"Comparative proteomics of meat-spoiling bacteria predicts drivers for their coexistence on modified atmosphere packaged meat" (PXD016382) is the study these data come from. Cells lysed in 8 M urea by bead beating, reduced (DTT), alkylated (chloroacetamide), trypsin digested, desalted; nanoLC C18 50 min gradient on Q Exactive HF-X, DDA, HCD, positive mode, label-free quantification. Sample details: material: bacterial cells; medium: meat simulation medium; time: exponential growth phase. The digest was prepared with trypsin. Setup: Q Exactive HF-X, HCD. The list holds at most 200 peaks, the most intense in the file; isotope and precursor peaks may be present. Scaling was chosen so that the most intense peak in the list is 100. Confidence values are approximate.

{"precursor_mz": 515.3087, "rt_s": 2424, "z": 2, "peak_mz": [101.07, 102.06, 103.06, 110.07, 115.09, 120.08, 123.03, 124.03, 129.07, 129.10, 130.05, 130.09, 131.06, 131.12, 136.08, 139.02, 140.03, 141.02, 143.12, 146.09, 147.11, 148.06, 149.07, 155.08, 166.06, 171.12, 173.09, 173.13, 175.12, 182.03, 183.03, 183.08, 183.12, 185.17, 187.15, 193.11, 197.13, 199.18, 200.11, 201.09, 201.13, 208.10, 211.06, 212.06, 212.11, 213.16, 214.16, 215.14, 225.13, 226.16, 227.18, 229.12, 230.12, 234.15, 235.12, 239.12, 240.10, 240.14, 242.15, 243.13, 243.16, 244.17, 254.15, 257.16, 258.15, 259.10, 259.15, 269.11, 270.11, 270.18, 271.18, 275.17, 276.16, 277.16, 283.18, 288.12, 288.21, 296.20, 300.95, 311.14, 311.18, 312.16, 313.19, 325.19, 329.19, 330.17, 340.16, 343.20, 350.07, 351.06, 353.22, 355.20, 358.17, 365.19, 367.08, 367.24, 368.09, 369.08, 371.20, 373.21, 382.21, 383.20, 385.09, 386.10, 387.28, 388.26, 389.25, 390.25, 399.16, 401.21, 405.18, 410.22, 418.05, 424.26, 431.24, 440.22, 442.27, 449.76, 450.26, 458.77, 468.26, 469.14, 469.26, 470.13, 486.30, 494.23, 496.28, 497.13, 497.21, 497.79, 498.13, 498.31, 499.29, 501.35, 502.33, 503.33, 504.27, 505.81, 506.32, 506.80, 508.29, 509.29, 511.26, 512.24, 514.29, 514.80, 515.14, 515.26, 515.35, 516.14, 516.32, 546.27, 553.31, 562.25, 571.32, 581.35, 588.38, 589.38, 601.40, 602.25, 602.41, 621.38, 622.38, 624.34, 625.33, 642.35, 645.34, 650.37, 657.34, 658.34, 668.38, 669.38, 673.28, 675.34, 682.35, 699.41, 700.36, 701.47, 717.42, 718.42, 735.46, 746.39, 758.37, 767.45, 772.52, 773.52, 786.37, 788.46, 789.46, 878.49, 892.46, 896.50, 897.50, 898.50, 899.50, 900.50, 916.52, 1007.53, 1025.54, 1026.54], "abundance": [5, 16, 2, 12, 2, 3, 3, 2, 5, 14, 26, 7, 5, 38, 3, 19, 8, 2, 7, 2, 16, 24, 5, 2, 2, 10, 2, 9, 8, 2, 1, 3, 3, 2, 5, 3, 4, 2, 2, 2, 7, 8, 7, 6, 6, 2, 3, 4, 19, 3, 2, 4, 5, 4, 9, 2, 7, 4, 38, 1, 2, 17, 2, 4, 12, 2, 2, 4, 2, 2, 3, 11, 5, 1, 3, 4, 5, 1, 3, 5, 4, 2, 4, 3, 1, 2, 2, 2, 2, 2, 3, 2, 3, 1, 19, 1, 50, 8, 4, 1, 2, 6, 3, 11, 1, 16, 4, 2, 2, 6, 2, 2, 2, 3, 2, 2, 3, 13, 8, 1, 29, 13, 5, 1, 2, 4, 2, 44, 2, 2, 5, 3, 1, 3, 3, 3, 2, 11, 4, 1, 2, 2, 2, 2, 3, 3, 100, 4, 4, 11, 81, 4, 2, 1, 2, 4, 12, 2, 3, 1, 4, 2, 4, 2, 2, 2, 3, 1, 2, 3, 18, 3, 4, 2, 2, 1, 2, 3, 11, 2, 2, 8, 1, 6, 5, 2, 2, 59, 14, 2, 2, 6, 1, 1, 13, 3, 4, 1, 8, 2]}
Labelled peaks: {"147.11": "y1", "275.17": "y2", "388.26": "y3", "501.35": "y4", "588.38": "y5", "717.42": "y6", "788.46": "y7", "916.52": "y8", "458.77": "y8++", "242.15": "b2", "313.19": "b3", "642.35": "b6", "129.10": "y1-H2O", "130.09": "y1-NH3", "257.16": "y2-H2O", "258.15": "y2-NH3", "699.41": "y6-H2O", "899.50": "y8-NH3", "449.76": "y8-H2O++", "225.13": "b2-NH3", "511.26": "b5-H2O", "512.24": "b5-NH3", "624.34": "b6-H2O", "625.33": "b6-NH3", "214.16": "a2", "270.11": "internal AES-H2O", "288.12": "internal AES", "312.16": "internal ESI-H2O", "330.17": "internal ESI", "401.21": "internal AESI", "442.27": "internal SILQ", "101.07": "imm Q", "102.06": "imm E", "103.06": "imm E isotope", "243.16": "b2 isotope", "259.15": "y2-NH3 isotope", "450.26": "y8-H2O++ isotope", "589.38": "y5 isotope", "718.42": "y6 isotope", "789.46": "y7 isotope", "900.50": "y8-NH3 isotope"}
Sequences that fit:
#1 LQAESILQK (99%)
Modifications: none; Formula: C45H80N12O15; Calculated mass: 1028.5866 Da; Share of listed intensity explained: 26%; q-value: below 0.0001; Order taken from the database: none
Looks chimeric with: GLITVDAQGR, 2+, precursor 515.30. Ions: b2 171.12, y1 175.12, y4 431.24, y5 546.27, y6 645.34, y7 746.39